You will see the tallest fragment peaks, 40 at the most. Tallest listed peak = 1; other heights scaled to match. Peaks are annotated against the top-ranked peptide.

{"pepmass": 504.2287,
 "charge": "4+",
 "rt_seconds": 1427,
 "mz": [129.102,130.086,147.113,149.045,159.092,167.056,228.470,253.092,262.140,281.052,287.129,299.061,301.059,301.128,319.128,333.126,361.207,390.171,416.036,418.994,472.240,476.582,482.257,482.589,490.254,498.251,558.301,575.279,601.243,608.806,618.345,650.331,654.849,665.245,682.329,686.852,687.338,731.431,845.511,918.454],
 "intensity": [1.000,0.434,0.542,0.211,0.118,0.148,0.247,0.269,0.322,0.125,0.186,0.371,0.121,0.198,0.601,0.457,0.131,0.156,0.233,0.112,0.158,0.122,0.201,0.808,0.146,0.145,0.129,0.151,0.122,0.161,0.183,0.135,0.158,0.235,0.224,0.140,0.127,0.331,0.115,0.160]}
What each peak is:
147.113,y1
262.140,b5²⁺
129.102,y1-H2O
130.086,y1-NH3
159.092,imm(W)
ID: RGHTASESDEQQWPEEK [toss-up, 60%]; something else [toss-up, 40%]
Observed mass: 2012.886 Da

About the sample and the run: The analysed material came from Homo sapiens. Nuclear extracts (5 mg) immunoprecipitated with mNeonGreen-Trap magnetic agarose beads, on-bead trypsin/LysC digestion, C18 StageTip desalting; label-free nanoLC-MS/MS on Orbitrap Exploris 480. Conditions of this sample: strain: HEK-293T; material: nuclear extract; extract: mNeonGreen-Trap immunoprecipitation. Proteins were cut into peptides with trypsin. The peptide ions were fragmented by HCD; the mass spectrometer was Orbitrap Exploris 480.